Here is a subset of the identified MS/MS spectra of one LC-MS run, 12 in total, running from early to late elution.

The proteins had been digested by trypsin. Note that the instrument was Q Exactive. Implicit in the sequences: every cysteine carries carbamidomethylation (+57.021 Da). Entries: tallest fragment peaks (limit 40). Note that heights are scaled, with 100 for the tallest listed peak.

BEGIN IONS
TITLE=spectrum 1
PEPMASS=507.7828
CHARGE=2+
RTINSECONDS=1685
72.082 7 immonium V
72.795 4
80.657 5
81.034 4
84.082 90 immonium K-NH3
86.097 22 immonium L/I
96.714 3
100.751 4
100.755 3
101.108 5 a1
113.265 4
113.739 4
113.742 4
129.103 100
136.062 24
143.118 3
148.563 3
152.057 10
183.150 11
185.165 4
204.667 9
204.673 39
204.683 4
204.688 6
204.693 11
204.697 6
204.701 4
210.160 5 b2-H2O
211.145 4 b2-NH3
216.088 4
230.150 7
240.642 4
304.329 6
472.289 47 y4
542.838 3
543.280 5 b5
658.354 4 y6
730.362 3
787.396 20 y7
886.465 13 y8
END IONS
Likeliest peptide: KVEADPISR
Confidence: 0.99
Formula: C43H75N13O15

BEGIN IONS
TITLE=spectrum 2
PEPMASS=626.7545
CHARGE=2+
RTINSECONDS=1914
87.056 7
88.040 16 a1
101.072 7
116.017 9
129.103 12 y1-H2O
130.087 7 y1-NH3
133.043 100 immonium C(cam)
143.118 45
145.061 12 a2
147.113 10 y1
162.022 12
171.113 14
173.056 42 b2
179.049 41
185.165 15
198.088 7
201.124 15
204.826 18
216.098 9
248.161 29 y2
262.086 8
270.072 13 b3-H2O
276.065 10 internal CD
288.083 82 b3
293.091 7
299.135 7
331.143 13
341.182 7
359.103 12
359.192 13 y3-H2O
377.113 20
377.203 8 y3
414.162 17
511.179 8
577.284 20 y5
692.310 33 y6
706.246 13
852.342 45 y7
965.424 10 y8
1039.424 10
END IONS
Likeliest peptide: DGDLCDAEETK
Confidence: 0.99
Formula: C48H77N13O24S

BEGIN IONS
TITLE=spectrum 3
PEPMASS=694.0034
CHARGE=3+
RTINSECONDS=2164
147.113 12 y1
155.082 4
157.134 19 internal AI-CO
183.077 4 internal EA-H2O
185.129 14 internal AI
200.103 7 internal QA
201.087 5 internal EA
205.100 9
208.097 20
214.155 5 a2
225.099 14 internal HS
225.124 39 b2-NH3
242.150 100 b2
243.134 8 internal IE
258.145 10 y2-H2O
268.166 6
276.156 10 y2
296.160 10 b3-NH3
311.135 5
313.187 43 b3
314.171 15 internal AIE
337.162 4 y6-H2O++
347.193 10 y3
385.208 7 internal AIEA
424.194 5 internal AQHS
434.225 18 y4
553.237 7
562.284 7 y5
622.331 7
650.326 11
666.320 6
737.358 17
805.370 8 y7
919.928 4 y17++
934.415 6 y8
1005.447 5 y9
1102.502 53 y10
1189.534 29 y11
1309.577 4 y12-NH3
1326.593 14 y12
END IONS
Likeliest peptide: LQAIEAQHSPAENEQSAEK
Confidence: 0.99
Formula: C86H138N26O34

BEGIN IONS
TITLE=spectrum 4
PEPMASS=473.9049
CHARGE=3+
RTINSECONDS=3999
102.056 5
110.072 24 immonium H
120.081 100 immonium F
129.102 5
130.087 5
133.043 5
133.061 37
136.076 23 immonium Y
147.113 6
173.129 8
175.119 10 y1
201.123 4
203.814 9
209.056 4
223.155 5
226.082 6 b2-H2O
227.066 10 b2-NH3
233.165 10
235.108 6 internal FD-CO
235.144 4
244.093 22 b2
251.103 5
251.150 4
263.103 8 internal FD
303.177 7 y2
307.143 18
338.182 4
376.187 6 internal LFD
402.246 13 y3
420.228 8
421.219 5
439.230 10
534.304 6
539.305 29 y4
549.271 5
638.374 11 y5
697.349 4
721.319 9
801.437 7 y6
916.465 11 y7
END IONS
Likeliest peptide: DQLFDYVHVQR
Confidence: 0.99
Formula: C64H94N18O19
Probable co-eluting peptide: SLHTLFGDELCK/3 at m/z 473.90, with y1 147.113, b2 201.123, y2 307.143, b3 338.182, y3 420.228, b4 439.230, y4 549.271, y6 721.319

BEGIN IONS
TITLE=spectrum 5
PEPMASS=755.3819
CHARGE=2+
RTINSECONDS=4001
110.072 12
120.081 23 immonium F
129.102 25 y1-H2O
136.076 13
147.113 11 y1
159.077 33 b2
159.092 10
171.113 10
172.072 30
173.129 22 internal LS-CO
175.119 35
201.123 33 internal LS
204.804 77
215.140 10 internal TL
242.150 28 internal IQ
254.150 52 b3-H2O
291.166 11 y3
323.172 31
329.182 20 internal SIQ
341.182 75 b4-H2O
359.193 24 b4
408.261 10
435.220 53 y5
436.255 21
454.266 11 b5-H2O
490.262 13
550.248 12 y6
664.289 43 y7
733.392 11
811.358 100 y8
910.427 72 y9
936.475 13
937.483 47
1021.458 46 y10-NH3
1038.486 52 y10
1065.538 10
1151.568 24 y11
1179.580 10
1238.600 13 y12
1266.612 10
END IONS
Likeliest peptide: GTLSIQVFNDGSSGK
Confidence: 0.99
Formula: C64H104N18O24

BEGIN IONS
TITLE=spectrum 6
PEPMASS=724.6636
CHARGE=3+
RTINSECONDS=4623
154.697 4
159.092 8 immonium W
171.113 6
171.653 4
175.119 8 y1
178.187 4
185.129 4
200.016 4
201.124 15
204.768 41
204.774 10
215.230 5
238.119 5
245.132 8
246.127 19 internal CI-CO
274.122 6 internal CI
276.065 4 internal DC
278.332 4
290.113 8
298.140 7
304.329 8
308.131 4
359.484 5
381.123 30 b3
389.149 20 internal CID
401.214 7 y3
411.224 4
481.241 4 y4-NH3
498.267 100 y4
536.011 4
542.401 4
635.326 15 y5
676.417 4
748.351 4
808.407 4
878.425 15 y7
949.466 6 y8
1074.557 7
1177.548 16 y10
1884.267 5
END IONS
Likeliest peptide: YGCIDCLINNAGWHPPER
Confidence: 0.90
Formula: C94H138N28O28S2

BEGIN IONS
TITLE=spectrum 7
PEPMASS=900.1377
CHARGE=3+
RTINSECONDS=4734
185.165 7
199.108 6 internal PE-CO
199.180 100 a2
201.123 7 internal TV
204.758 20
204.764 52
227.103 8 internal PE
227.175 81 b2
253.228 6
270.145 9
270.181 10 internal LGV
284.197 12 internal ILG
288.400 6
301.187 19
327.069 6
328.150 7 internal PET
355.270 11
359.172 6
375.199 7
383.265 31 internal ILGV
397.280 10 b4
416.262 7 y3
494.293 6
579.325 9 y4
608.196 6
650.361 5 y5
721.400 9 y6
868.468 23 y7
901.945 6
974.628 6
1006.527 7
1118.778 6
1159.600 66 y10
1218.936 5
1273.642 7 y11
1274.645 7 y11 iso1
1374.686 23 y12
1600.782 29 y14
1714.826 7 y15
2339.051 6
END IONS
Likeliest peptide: IILGVSTVNSNPETNPGHFAAYLQR
Confidence: 0.99
Formula: C120H188N34O37

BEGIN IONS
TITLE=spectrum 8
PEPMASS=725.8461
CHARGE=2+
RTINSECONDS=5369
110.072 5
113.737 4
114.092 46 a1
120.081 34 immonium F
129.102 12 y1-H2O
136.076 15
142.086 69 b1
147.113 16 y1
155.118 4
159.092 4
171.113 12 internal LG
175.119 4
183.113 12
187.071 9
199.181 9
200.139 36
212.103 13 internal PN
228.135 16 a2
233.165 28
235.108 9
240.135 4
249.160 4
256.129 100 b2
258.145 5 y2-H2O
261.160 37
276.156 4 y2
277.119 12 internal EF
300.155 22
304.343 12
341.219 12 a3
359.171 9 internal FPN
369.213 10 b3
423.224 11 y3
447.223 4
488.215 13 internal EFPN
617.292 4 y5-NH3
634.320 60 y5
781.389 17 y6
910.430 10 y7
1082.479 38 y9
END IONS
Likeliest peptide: (ac)-VNLGDEFPNFEK
Confidence: 0.99
Formula: C66H95N15O22

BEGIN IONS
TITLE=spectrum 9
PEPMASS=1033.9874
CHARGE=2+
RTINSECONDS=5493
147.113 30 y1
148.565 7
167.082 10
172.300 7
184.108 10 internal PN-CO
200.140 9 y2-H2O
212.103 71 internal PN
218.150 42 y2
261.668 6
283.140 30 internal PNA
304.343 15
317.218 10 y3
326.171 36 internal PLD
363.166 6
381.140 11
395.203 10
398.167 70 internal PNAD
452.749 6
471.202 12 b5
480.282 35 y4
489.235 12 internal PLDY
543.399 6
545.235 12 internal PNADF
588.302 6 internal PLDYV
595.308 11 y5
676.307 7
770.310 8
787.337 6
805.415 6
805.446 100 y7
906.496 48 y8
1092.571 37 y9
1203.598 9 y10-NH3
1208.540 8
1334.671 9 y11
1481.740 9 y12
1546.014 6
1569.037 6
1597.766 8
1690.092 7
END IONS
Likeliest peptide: GMPNADFNQWTPLDYVAK
Confidence: 0.99
Formula: C94H135N23O28S

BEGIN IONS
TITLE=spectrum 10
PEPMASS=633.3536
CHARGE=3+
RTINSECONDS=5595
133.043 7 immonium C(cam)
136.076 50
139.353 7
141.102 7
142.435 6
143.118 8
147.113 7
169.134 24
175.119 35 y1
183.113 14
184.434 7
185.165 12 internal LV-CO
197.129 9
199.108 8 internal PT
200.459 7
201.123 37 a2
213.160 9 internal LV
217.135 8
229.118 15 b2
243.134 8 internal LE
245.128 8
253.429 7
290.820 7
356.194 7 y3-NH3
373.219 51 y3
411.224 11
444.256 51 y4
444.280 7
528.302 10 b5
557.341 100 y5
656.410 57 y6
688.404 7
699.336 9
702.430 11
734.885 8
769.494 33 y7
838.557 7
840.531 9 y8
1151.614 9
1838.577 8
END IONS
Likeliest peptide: IDVSLLECQALVLAPTR
Confidence: 0.99
Formula: C83H144N22O26S

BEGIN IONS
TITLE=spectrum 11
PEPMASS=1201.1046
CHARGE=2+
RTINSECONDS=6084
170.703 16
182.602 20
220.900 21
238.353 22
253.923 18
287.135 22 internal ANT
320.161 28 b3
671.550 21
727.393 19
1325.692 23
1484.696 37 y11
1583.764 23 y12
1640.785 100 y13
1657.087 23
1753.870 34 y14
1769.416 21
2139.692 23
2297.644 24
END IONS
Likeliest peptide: TFANTLIGVQQQMLEFNQYR
Confidence: 0.90
Formula: C107H165N29O32S

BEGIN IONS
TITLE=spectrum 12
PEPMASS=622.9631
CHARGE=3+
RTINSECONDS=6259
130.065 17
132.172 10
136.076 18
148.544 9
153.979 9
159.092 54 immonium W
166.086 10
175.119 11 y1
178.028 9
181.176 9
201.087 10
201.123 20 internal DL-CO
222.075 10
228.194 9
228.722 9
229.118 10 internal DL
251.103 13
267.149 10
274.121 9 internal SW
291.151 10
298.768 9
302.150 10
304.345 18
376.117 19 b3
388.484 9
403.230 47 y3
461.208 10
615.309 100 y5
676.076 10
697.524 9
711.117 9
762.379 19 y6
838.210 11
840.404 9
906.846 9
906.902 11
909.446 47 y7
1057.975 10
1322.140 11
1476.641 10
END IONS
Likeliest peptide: MEDLPSWVFFPDVER
Confidence: 0.90
Formula: C87H123N19O25S